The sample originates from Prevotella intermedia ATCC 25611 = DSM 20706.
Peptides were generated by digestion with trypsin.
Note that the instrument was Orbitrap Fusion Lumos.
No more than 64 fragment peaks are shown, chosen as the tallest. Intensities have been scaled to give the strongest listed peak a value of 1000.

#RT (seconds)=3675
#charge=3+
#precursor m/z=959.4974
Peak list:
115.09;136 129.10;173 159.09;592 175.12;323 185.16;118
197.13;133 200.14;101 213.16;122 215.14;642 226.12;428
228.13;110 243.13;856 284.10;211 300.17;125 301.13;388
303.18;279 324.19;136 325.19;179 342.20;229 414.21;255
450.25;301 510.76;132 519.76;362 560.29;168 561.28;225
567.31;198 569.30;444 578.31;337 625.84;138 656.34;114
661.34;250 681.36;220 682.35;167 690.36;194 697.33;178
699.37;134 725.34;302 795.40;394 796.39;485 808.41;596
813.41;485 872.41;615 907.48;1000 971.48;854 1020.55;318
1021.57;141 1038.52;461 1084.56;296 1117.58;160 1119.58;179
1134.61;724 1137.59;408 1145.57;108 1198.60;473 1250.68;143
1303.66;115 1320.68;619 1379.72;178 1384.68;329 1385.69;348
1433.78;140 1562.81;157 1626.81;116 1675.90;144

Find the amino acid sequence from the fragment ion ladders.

Charge 3+ and m/z 959.4974 put the neutral mass of the precursor at 2875.470 Da.

From a start of water plus a proton (19.018), the y ions read from the C-terminal end:
y1 175.12: +156.10 = R
y2 303.18: +128.06 = Q
y3 450.25: +147.07 = F
y4 578.31: +128.06 = Q
y5 725.34: +147.03 = M(+15.99)
y6 872.41: +147.07 = F
y7 971.48: +99.07 = V
y8 1084.56: +113.08 = L/I
y9 1198.60: +114.04 = N
y10 1384.68: +186.08 = W
y12 1626.81: +242.13 = a gap, perhaps E + L/I, or K + N
From the final y ion to the whole peptide (MH+): 1249.67 = a gap that this step does not resolve

b ladder (N-terminus first), start = proton (1.007):
b2 243.13: +242.12 = a gap, perhaps E + L/I, or K + N
b3 342.20: +99.07 = V
b ion 699.37: +357.17 = a gap that this step does not resolve
b ion 813.41: +114.04 = N
b ion 1038.52: +225.11 = a gap, perhaps P + Q
b ion 1137.59: +99.07 = V
b ion 1250.68: +113.09 = L/I
b ion 1379.72: +129.04 = E

Across the two ladders, b 1379.72 to the complement of y 1384.68: 113.08 = L/I

The steps fix [gap 242.12]V[gap 357.17]N[gap 225.11]VLELWNLVFM[+15.9949]QFQR, where a mass stands for residues that they leave open. L stands for leucine or isoleucine, which have the same mass.

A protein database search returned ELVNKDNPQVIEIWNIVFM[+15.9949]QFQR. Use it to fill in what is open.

- EL: calculated 242.127, observed 242.12
- NKD: calculated 357.165, observed 357.17
- PQ: calculated 225.111, observed 225.11
The peptide's calculated mass is 2875.469 Da.

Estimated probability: 99%
What each peak is: y7-64 = 907.48; b2 = 243.13; y7 = 971.48; y9-64 = 1134.61; a2 = 215.14; y10-64 = 1320.68; y6 = 872.41; y6-64 = 808.41; immonium W = 159.09; b7 = 813.41; y9 = 1198.60; b9 = 1038.52; b10(2+) = 569.30; internal PQ = 226.12; b10 = 1137.59; b7-18 = 795.40; internal WN = 301.13; b9(2+) = 519.76; y10 13C = 1385.69; y4 = 578.31; y10 = 1384.68; y1 = 175.12; y5 = 725.34; y3 = 450.25; y8 = 1084.56; y2 = 303.18; internal IWN = 414.21; y5-64 = 661.34; b3 = 342.20; y4-17 = 561.28; b6-18 = 681.36; b5-17 = 567.31; b12(2+) = 690.36; b10-18 = 1119.58; internal PQV = 325.19; b12 = 1379.72; b10-18(2+) = 560.29; y12-64 = 1562.81; y13-64 = 1675.90; b11 = 1250.68; y11-64 = 1433.78; b11(2+) = 625.84; b3-18 = 324.19; b6 = 699.37; b9-18(2+) = 510.76; internal IW = 300.17; internal LV = 213.16; internal LV-28 = 185.16; y12 = 1626.81; internal QV = 228.13; internal QV-28 = 200.14